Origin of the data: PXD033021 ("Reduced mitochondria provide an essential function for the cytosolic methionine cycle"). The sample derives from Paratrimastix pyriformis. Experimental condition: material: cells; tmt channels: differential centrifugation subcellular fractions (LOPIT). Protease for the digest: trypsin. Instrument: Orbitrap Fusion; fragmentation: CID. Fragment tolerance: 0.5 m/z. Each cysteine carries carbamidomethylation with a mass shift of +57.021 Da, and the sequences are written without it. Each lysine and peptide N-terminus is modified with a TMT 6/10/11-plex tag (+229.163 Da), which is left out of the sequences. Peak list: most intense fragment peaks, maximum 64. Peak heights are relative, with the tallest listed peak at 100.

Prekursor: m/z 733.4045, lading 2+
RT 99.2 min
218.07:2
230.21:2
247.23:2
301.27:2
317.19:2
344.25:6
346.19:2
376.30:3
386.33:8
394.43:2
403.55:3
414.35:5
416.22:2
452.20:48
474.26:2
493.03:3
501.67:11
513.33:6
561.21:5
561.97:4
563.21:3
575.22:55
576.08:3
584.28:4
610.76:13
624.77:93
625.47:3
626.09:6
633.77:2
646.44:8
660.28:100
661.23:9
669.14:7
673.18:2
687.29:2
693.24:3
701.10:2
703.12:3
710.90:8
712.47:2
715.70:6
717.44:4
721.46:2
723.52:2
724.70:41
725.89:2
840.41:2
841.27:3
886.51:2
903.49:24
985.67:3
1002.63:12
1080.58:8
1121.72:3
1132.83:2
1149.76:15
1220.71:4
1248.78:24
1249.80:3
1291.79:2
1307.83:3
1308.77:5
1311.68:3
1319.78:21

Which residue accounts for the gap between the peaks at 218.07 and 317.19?
The spacing comes out at 99.12. That corresponds to valine (V), residue mass 99.07.

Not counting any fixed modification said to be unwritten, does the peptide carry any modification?
No, none to report.

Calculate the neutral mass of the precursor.
The value is 1464.794 Da, the product of (m/z − 1.00728) and 2.

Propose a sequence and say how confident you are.
RPGFTDVFVAQ
Certainty: very high, 99%

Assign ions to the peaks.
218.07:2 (y(2))
230.21:2 (n/a)
247.23:2 (n/a)
301.27:2 (n/a)
317.19:2 (y(3))
344.25:6 (n/a)
346.19:2 (n/a)
376.30:3 (n/a)
386.33:8 (b(1))
394.43:2 (n/a)
403.55:3 (n/a)
414.35:5 (n/a)
416.22:2 (n/a)
452.20:48 (b(6)(2+))
474.26:2 (n/a)
493.03:3 (n/a)
501.67:11 (b(7)(2+))
513.33:6 (n/a)
561.21:5 (n/a)
561.97:4 (n/a)
563.21:3 (n/a)
575.22:55 (b(8)(2+))
576.08:3 (n/a)
584.28:4 (n/a)
610.76:13 (n/a)
624.77:93 (b(9)(2+))
625.47:3 (n/a)
626.09:6 (n/a)
633.77:2 (n/a)
646.44:8 (n/a)
660.28:100 (b(10)(2+))
661.23:9 (n/a)
669.14:7 (n/a)
673.18:2 (n/a)
687.29:2 (n/a)
693.24:3 (n/a)
701.10:2 (n/a)
703.12:3 (n/a)
710.90:8 (n/a)
712.47:2 (n/a)
715.70:6 (n/a)
717.44:4 (n/a)
721.46:2 (n/a)
723.52:2 (n/a)
724.70:41 (parent-H2O(2+))
725.89:2 (n/a)
840.41:2 (n/a)
841.27:3 (n/a)
886.51:2 (b(6)-NH3)
903.49:24 (b(6))
985.67:3 (b(7)-NH3)
1002.63:12 (b(7))
1080.58:8 (y(10))
1121.72:3 (a(8))
1132.83:2 (n/a)
1149.76:15 (b(8))
1220.71:4 (a(9))
1248.78:24 (b(9))
1249.80:3 (b(9) isotope)
1291.79:2 (a(10))
1307.83:3 (n/a)
1308.77:5 (n/a)
1311.68:3 (n/a)
1319.78:21 (b(10))

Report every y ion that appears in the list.
y2, y3 and y10.

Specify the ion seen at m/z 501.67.
m/z 501.67: b(7)(2+), the first 7 residues (RPGFTDV), charge 2+.

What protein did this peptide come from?
Phospholipase B-like (PAPYR_2975, A0ABQ8UNI6), residues 224 to 234.

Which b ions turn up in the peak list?
b1, b6, b7, b8, b9 and b10.